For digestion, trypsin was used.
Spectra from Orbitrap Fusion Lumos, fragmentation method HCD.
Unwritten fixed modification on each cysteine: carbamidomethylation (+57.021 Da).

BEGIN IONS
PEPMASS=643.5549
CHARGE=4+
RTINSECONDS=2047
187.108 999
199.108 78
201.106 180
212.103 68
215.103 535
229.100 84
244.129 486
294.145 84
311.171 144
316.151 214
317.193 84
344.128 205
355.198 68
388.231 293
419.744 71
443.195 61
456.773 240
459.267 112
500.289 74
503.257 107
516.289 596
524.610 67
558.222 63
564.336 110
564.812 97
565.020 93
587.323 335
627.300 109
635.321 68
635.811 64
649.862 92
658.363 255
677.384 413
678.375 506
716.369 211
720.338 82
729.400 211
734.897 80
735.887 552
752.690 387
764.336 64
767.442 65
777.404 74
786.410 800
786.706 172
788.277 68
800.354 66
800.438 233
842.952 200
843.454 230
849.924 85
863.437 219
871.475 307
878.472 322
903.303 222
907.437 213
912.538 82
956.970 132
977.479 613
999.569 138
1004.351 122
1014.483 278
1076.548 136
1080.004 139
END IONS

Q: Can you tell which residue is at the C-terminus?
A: Arginine, written R.

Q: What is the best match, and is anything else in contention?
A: DVTPMDVDDDDPEKKAAAAAGAAAAR (prob. 99%)

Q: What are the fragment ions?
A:
187.108  a2
199.108  internal-TP
201.106  internal-PM-CO
215.103  b2
229.100  internal-PM
316.151  b3
317.193  y3
344.128  internal-PMD
355.198  internal-PEK
388.231  y4
443.195  internal-PMDV
459.267  y5
500.289  y12²⁺
516.289  y6
558.222  internal-PMDVD
564.336  y13²⁺
587.323  y7
658.363  y8
677.384  y15²⁺
720.338  y22³⁺
729.400  y9
734.897  y16²⁺
752.690  y23³⁺
800.438  y10
849.924  y18²⁺
871.475  y11
907.437  y19²⁺
956.970  y20²⁺
999.569  y12
1014.483  y21²⁺
1080.004  y22²⁺
Looks chimeric with: NPVNFNVDNVR (2+, m/z 644.33): b2 212.103, b3 311.171, y4 503.257, y6 716.369, y7 863.437, y8 977.479, y9 1076.548